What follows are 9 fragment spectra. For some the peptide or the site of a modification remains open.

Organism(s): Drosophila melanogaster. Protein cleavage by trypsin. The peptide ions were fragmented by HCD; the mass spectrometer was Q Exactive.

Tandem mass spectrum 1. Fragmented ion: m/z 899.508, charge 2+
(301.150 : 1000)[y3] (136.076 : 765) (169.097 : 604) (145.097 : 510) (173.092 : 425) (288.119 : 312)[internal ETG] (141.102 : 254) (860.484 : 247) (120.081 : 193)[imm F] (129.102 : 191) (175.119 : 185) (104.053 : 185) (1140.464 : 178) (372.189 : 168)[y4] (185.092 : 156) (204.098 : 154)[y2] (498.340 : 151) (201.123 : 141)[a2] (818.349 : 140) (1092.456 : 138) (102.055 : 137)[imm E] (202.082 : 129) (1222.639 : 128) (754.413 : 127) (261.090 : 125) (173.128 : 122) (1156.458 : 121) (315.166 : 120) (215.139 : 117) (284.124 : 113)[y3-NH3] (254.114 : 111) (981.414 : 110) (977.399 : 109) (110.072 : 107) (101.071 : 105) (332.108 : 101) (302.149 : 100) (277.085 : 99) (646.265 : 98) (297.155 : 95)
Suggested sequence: VETGVLKPGTVVVFAPAN
Est. probability: 50%

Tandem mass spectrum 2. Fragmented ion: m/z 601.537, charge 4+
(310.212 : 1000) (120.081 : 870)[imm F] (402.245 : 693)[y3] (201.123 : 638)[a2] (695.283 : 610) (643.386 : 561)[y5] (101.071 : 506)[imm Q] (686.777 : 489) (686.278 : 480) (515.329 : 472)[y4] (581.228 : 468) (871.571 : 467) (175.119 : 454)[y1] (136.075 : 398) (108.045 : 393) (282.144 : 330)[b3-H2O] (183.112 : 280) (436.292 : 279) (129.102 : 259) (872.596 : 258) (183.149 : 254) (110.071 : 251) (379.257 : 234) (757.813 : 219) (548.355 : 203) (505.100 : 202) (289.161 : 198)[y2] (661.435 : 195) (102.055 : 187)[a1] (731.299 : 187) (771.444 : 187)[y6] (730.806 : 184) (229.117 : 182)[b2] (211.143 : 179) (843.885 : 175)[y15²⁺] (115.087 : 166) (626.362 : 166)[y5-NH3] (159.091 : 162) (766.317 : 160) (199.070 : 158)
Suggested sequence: EVAAFAQFGSDLDAATQQLLNR plus a calcium ion in place of two protons (+37.947 Da), site not determined
Est. probability: 40%

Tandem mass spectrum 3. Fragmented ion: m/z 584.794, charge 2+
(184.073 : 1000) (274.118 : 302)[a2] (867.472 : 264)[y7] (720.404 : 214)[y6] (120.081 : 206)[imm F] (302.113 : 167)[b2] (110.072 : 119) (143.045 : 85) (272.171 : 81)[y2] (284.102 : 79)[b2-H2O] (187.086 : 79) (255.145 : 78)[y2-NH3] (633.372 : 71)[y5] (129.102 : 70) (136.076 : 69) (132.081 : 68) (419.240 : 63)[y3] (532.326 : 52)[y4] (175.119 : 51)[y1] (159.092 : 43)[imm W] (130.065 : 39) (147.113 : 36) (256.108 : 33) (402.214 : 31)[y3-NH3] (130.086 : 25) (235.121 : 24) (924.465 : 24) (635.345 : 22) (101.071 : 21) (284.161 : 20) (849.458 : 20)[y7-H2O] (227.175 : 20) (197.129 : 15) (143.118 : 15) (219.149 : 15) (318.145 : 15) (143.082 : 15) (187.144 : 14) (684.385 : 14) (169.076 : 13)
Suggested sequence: DWFSTLFPR
Est. probability: 99%
Calculated mass: 1167.5713 Da
Backbone bonds with an ion: 7 of 8

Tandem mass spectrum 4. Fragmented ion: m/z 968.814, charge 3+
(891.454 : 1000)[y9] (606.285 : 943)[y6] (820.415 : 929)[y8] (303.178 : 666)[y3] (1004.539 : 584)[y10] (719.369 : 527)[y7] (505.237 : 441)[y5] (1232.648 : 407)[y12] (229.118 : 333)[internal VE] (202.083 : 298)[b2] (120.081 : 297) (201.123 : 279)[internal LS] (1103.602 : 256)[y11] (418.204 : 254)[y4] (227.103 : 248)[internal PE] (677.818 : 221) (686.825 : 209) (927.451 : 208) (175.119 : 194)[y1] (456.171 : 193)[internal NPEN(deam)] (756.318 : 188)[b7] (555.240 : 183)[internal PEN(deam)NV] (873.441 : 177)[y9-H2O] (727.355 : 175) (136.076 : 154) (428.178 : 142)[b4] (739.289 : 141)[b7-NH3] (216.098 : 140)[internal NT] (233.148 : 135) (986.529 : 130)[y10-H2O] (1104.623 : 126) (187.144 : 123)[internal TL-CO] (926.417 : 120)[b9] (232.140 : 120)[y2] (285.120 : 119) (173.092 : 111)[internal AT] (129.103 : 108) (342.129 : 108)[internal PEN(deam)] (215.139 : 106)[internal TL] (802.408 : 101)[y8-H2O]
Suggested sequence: SNPEN(deam)NVGLMTLSNTVEVLATLTSDAGR
Est. probability: 70%
Competing matches: SNPENN(deam)VGLMTLSNTVEVLATLTSDAGR (prob. 25%)

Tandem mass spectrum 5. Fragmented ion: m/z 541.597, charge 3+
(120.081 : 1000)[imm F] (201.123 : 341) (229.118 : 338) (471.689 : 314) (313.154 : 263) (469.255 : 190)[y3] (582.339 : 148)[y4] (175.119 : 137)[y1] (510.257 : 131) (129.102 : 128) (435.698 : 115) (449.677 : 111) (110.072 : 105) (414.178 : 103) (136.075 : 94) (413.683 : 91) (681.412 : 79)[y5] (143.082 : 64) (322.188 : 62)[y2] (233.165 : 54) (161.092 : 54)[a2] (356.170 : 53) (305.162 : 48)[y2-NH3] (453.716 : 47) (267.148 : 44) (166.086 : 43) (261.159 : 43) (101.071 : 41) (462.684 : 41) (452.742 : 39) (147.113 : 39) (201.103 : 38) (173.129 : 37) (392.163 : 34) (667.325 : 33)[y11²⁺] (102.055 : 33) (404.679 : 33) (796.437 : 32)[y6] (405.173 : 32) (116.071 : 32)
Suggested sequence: TSTSIIADDVLFFR plus a calcium ion in place of two protons (+37.947 Da), site not determined
Est. probability: 90%

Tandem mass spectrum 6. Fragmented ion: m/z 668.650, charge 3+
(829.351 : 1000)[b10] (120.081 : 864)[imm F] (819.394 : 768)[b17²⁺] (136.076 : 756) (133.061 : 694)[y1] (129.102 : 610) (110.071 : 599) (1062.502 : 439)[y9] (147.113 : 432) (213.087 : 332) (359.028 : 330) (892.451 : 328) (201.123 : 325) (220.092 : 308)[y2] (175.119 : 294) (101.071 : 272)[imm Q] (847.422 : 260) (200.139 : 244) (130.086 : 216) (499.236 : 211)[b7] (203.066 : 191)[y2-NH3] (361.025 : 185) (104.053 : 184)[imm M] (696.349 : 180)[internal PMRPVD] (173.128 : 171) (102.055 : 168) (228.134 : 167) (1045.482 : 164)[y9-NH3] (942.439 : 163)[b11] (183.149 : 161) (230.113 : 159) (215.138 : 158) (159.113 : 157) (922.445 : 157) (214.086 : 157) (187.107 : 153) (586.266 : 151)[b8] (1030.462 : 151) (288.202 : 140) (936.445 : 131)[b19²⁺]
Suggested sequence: RGGGGGGSQDLPMRPVDFSN
Est. probability: 90%
Calculated mass: 2002.9279 Da
Backbone bonds with an ion: 7 of 19

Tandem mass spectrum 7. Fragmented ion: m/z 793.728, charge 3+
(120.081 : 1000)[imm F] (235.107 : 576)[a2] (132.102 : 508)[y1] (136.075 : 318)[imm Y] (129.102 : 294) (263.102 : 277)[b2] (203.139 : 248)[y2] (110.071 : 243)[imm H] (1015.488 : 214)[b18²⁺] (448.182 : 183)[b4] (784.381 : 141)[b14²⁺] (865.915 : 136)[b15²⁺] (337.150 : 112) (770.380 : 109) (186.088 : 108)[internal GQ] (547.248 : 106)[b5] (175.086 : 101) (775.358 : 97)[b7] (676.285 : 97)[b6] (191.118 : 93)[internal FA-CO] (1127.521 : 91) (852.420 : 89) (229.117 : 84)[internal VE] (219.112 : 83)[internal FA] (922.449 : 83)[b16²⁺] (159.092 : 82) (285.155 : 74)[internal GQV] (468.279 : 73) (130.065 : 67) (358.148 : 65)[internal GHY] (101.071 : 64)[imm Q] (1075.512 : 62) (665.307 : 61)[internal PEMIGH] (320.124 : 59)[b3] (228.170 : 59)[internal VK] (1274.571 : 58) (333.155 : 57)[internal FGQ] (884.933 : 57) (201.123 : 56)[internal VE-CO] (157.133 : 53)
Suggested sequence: DFGQVEVKPEMIGHYLGEFAL
Est. probability: 99%
Calculated mass: 2378.1617 Da
Backbone bonds with an ion: 12 of 20

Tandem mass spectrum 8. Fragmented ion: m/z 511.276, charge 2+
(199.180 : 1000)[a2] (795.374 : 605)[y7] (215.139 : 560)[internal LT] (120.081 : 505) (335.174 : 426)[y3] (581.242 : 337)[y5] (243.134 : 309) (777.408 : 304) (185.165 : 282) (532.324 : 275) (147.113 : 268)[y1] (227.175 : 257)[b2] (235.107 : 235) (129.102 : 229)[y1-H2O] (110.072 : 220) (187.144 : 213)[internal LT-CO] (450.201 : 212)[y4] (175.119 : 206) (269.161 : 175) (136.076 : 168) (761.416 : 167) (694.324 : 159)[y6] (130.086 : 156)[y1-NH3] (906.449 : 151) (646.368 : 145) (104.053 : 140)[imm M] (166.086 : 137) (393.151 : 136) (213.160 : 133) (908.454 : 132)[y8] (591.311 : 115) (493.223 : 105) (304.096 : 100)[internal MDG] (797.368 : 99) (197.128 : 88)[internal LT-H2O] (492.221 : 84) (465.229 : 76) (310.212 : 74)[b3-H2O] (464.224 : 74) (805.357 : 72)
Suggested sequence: LLTLMDGMK
Est. probability: 99%
Calculated mass: 1020.5348 Da
Backbone bonds with an ion: 7 of 8

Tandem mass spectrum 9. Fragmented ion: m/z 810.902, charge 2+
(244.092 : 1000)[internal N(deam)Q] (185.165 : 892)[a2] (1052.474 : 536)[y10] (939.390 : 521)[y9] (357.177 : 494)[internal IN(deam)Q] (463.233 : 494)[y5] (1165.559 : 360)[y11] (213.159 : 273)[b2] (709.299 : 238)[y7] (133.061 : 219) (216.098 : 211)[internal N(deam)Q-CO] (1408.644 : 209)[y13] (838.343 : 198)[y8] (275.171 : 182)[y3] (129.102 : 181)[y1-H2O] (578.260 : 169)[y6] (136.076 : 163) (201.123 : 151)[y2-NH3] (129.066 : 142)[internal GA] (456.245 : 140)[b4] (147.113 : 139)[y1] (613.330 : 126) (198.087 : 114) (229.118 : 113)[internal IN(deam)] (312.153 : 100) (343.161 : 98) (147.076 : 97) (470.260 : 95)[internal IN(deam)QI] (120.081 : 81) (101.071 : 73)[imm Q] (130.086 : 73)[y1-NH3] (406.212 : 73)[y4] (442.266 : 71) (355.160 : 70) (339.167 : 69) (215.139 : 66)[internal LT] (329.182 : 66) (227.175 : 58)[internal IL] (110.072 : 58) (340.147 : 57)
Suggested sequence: VIN(deam)QILTEMDGMGAK
Est. probability: 95%
Calculated mass: 1619.7899 Da
Backbone bonds with an ion: 11 of 14